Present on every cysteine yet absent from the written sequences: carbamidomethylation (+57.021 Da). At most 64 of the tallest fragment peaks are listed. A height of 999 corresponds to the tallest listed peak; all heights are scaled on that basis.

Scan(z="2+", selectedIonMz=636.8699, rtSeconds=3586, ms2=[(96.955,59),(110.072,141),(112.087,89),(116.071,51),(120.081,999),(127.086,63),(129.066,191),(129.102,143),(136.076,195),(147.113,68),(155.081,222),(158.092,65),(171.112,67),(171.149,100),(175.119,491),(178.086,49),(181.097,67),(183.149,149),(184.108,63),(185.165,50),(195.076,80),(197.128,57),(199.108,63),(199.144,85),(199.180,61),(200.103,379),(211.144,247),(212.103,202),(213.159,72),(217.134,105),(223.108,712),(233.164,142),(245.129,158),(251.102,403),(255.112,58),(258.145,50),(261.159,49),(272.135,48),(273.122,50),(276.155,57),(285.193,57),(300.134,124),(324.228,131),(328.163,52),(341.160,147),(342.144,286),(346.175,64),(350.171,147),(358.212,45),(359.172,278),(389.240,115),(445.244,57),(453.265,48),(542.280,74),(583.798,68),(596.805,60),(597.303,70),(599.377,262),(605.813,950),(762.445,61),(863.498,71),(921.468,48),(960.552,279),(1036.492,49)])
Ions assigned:
112.087	R-NH3 immonium
120.081	F immonium
129.066	b2
158.092	y1-NH3
175.119	y1
200.103	b3
272.135	y2-H2O
273.122	y2-NH3
328.163	internal PTF-H2O
346.175	internal PTF
445.244	internal PTFV
762.445	y6
863.498	y7
960.552	y8
Proposed sequence: AGALPTFVLLDR
Confidence in the match: 99%
Modified residues: none; Calculated monoisotopic mass: 1271.7238 Da; Backbone bonds with an ion: 6 of 11; Observed mass: 1271.725 Da

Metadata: Digestion was done with trypsin. Fragment ions were generated by HCD.